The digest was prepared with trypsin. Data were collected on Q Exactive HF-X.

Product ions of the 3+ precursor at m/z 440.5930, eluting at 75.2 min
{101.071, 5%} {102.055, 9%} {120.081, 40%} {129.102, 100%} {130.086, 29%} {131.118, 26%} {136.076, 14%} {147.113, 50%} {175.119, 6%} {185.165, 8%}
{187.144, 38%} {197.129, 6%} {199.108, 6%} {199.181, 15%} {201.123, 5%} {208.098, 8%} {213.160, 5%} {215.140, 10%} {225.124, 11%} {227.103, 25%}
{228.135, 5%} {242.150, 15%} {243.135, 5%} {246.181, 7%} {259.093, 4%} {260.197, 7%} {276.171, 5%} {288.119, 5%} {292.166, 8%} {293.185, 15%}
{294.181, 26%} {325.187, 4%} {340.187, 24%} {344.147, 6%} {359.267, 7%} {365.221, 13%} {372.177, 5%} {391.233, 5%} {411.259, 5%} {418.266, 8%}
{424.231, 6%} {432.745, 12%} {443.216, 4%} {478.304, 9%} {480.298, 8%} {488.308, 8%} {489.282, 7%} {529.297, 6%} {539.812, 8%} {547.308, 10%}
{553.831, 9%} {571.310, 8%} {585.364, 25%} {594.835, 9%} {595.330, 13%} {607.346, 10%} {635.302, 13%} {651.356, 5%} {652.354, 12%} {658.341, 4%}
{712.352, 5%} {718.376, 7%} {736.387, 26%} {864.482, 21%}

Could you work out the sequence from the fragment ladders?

Given a precursor m/z of 440.5930 and a charge of 3+, the neutral mass equals 1318.757 Da.

Reading from the C-terminal end, the y series starts at water plus a proton (19.018):
y1 147.113: +128.095 = K
y2 294.181: +147.068 = F
y3 365.221: +71.040 = A
y4 478.304: +113.083 = L/I
y5 607.346: +129.042 = E
y6 736.387: +129.041 = E
y7 864.482: +128.095 = K
Beyond the last y ion, up to the whole peptide (MH+): 455.28 = an unassigned stretch

Together the steps give [455.28 Da]KEELAFK, with each open stretch written as its mass. Read L as L or I.

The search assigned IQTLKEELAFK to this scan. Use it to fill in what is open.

455.28: IQTL, 455.274 by calculation
Total: 1318.750 Da calculated, 1318.757 Da from the precursor.

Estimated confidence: 0.90
Identified fragments: 101.071 -> immonium Q | 102.055 -> immonium E | 120.081 -> immonium F | 129.102 -> y1-H2O | 130.086 -> y1-NH3 | 147.113 -> y1 | 225.124 -> b2-NH3 | 242.150 -> b2 | 276.171 -> y2-H2O | 294.181 -> y2 | 325.187 -> b3-H2O | 365.221 -> y3 | 372.177 -> internal-EEL | 424.231 -> y7-NH3++ | 432.745 -> y7++ | 443.216 -> internal-EELA | 478.304 -> y4 | 489.282 -> y8++ | 539.812 -> y9++ | 594.835 -> y10-H2O++ | 595.330 -> y10-NH3++ | 607.346 -> y5 | 718.376 -> y6-H2O | 736.387 -> y6 | 864.482 -> y7